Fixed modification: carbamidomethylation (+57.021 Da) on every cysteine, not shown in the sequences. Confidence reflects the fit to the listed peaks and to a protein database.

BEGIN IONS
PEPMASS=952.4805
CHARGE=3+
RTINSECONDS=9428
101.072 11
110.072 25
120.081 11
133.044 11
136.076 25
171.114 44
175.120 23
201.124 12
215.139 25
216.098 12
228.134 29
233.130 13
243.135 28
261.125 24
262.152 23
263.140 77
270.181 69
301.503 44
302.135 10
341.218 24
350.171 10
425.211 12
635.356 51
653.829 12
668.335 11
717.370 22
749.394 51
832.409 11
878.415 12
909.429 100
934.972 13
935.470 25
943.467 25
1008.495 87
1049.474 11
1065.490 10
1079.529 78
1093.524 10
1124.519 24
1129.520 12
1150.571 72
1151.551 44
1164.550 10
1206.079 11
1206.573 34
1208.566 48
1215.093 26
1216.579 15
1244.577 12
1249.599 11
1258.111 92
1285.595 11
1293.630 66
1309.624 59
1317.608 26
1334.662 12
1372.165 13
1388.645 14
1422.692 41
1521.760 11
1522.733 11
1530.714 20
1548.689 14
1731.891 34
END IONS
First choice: LGVASQGCVDHPIVLTEAVCNPLYSR 0.99
Formula: C123H199N35O39S2 | Matched intensity: 68% | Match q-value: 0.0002 | Protein: Actin-related protein 5 (ACTR5, Q5ZJA4) | Protein positions: 122-147 | Observed mass: 2854.420 Da
Explained peaks:
m/z 101.072: imm. Q
m/z 110.072: imm. H
m/z 133.044: imm. C(cam)
m/z 136.076: imm. Y
m/z 171.114: b2
m/z 175.120: y1
m/z 215.139: int(LT)
m/z 216.098: int(SQ)
m/z 228.134: int(GVA)
m/z 262.152: y2
m/z 270.181: b3
m/z 302.135: int(TEA)
m/z 341.218: b4
m/z 425.211: y3
m/z 635.356: y5
m/z 717.370: b14++
m/z 749.394: y6
m/z 909.429: y7
m/z 1008.495: y8
m/z 1079.529: y9
m/z 1124.519: b11
m/z 1150.571: y20++
m/z 1206.079: y21-NH3++
m/z 1208.566: y10
m/z 1249.599: y22-NH3++
m/z 1258.111: y22++
m/z 1293.630: y23++
m/z 1309.624: y11
m/z 1317.608: b13-NH3
m/z 1334.662: b13
m/z 1422.692: y12
m/z 1521.760: y13
m/z 1731.891: y15

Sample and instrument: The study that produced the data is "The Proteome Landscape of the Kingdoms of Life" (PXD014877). Sample details: organism: Gallus gallus; fraction: high-pH fraction 7. Digestion: trypsin. These are HCD spectra acquired on Q Exactive.